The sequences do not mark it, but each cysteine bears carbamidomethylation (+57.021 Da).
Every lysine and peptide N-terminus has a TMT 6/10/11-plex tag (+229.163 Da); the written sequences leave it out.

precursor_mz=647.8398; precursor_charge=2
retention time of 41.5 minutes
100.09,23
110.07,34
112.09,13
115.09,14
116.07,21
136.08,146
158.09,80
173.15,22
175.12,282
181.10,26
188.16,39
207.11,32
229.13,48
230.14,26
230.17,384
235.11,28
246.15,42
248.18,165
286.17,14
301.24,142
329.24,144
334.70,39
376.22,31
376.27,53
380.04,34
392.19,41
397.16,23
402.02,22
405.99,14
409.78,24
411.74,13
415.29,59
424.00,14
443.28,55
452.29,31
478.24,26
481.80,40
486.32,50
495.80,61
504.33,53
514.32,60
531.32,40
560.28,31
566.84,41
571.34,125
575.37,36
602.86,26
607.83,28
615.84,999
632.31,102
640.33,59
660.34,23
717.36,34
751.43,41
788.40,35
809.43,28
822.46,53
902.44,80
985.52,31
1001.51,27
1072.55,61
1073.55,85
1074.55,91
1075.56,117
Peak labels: immonium R-NH3 = 112.09, immonium Y = 136.08, y1-NH3 = 158.09, y1 = 175.12, y2-NH3 = 229.13, cleaved tag = 230.17, y2 = 246.15, a1 = 301.24, b1 = 329.24, y3-NH3 = 392.19, a2 = 415.29, b2 = 443.28, a3 = 486.32, b3 = 514.32, b4 = 571.34, precursor-CH4SO^2 = 615.84, y6-CH4SO = 660.34, y7-CH4SO = 717.36, b6-CH4SO = 751.43, y8-CH4SO = 788.40, b7-CH4SO = 822.46, y9-CH4SO = 902.44, b8-CH4SO = 985.52
Plausible peptides: {"VNAGPM[Oxidation]AYAR": 0.99}
Mods: oxidation on M6 | Chemical formula: C53[13C]4H92N15[15N]O16S | Calculated monoisotopic mass: 1293.6702 Da | Mass error: -4.0 ppm | Backbone bonds with an ion: 6 of 9 | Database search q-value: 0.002 | Protein: Dedicator of cytokinesis protein 10 (Dock10, Q8BZN6) | Species: Mus musculus | Observed mass: 1293.665 Da | Order not fixed by the main ion series: P5-Y8

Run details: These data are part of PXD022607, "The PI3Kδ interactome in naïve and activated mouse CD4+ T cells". The biological source of the sample is Mus musculus. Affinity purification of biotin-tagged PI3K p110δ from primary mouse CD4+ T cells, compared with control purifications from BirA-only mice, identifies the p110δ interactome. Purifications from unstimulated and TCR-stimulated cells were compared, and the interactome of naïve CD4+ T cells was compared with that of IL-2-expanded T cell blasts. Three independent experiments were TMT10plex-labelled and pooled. The sample: material: CD4+ T cell blasts; extract: streptavidin affinity purification; mixed: p110δ-AviTag vs control pull-down, unstimulated vs TCR-stimulated. Peptides were generated by digestion with trypsin. The mass spectrometer used was Q Exactive Plus, with HCD as the fragmentation method.